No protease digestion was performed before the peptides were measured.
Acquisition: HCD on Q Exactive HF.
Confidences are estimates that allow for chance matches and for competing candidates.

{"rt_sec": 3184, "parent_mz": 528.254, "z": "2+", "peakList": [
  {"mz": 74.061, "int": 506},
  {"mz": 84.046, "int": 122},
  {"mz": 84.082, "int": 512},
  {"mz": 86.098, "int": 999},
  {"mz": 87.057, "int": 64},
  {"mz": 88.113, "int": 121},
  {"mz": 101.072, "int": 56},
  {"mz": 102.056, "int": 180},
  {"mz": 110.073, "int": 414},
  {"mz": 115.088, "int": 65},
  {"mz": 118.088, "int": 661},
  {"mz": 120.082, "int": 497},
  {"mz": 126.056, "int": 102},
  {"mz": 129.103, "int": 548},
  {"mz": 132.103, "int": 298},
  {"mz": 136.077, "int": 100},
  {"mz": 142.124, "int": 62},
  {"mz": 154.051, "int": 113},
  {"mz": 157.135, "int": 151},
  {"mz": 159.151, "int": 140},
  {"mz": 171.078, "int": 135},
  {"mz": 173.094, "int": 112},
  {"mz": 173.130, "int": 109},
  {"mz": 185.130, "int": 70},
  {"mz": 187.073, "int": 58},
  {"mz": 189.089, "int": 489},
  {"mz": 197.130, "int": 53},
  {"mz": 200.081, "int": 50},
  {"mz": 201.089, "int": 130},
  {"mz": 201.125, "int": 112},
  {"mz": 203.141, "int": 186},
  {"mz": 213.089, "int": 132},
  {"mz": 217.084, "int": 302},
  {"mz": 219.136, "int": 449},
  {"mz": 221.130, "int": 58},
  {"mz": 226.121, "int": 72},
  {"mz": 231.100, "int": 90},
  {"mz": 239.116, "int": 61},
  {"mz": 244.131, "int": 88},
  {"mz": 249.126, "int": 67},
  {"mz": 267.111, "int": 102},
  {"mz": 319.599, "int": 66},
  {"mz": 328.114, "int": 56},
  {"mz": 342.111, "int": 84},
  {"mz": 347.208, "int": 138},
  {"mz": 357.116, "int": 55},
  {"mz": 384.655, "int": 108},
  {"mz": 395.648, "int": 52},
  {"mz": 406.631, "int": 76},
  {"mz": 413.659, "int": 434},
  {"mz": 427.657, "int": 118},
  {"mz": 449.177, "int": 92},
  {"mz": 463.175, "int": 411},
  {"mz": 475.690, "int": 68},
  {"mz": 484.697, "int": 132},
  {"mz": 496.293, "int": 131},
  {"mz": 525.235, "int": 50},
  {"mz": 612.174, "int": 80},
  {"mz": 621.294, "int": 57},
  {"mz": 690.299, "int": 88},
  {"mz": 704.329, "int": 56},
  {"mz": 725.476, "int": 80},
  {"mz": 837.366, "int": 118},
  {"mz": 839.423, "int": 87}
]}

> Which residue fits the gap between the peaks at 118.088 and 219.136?
The separation is 101.048, consistent with threonine (T) at residue mass 101.048.

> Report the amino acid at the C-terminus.
V (valine).

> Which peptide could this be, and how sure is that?
SEDKTEFTV - 99%

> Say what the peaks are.
- Imm-T, 74.061
- Imm-E-H2O, 84.046
- Imm-K-NH3, 84.082
- Imm-E, 102.056
- y1, 118.088
- Imm-F, 120.082
- a2, 189.089
- y2-H2O, 201.125
- b2, 217.084
- y2, 219.136
- b6, 690.299
- b7, 837.366
- y7, 839.423

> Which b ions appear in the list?
b2, b6 and b7.